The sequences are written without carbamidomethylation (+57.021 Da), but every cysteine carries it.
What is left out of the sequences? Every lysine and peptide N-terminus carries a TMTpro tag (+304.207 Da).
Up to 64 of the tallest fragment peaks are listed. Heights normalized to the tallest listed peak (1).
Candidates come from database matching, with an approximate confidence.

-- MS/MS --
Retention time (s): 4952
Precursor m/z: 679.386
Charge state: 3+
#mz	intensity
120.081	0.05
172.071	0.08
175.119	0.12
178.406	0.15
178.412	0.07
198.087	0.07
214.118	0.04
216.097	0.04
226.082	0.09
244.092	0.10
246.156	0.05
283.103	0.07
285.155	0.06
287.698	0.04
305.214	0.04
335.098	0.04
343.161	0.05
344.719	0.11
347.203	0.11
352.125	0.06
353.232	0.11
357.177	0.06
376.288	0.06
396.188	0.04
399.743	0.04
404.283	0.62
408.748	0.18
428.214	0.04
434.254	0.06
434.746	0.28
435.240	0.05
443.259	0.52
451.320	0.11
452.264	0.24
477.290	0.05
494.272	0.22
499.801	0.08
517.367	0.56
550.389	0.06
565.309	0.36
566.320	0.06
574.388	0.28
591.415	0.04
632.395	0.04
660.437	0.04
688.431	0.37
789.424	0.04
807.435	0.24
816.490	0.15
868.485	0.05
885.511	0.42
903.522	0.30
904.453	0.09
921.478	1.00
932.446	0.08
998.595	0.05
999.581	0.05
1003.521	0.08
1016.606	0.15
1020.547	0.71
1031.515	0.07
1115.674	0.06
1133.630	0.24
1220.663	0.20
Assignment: VIGNQSLVNELAFTAR
P(correct): 99%
Theoretical neutral mass: 2035.1387 Da
Cleavages seen: 14 of 15
Stretches of unproven order: E10-L11
Fragment assignments: 175.119 -> y1, 246.156 -> y2, 347.203 -> y3, 494.272 -> y4, 565.309 -> y5, 807.435 -> y7, 921.478 -> y8, 1020.547 -> y9, 1133.630 -> y10, 1220.663 -> y11, 404.283 -> b1, 517.367 -> b2, 574.388 -> b3, 688.431 -> b4, 816.490 -> b5, 903.522 -> b6, 1016.606 -> b7, 1115.674 -> b8, 789.424 -> y7-H2O, 904.453 -> y8-NH3, 1003.521 -> y9-NH3, 885.511 -> b6-H2O, 998.595 -> b7-H2O, 999.581 -> b7-NH3, 376.288 -> a1, 660.437 -> a4, 172.071 -> int(GN), 198.087 -> int(QS-H2O), 214.118 -> int(VN), 216.097 -> int(QS), 226.082 -> int(NE-H2O), 244.092 -> int(NE), 285.155 -> int(IGN), 343.161 -> int(VNE), 357.177 -> int(NEL), 428.214 -> int(NELA), 120.081 -> immonium F, 305.214 -> cleaved tag

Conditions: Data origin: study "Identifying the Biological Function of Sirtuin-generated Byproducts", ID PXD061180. Species: Homo sapiens. Experimental condition: strain: HCT116; material: cell lysate; extract: soluble fraction after 48-58 °C heat gradient; multiplexed treatments: water control, O-acetyl-ADP-ribose, ADP-ribose, nicotinamide, NAD, AMP (1 mM each). The protease used was trypsin. Recorded with HCD fragmentation (instrument: Orbitrap Fusion Lumos).